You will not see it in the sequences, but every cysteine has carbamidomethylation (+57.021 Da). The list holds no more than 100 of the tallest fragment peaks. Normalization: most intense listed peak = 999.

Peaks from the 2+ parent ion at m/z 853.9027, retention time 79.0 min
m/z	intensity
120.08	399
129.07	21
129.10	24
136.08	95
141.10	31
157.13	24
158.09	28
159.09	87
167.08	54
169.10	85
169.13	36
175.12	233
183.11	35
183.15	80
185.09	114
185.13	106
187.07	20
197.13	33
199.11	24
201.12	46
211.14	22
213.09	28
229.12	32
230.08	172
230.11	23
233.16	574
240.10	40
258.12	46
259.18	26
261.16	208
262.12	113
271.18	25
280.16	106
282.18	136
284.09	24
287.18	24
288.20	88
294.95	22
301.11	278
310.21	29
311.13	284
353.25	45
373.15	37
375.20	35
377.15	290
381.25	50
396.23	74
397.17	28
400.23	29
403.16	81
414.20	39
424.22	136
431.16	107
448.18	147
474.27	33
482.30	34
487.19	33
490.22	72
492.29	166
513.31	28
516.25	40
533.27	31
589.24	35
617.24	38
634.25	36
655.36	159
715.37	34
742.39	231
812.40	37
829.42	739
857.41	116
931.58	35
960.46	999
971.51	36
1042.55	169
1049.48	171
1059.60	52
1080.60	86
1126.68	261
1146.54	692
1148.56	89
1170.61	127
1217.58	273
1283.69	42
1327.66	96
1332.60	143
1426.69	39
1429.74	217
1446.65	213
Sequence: IFNDAWMSSYGFLR [0.99]
Calculated monoisotopic mass: 1705.7923 Da
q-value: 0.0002
Source protein: Probable cystathionine beta-synthase Rv1077 (cbs, P9WP51)
Precursor neutral mass: 1705.791 Da
Stretches of unproven order: I1-F2, G11-F12
Assigned peaks: 175.12 (y1); 288.20 (y2); 492.29 (y4); 655.36 (y5); 742.39 (y6); 829.42 (y7); 960.46 (y8); 1146.54 (y9); 1217.58 (y10); 1332.60 (y11); 1446.65 (y12); 261.16 (b2); 375.20 (b3); 158.09 (y1-NH3); 271.18 (y2-NH3); 812.40 (y7-NH3); 233.16 (a2); 187.07 (int. DA); 230.08 (int. ND); 258.12 (int. AW); 262.12 (int. FN); 301.11 (int. NDA); 373.15 (int. DAW); 377.15 (int. FND); 448.18 (int. FNDA); 487.19 (int. NDAW); 120.08 (imm(F)); 136.08 (imm(Y)); 159.09 (imm(W))

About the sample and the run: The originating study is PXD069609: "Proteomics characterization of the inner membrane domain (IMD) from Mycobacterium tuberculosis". Species of origin: Mycobacterium tuberculosis TBR27. Digestion was done with trypsin. These spectra were measured on Q Exactive.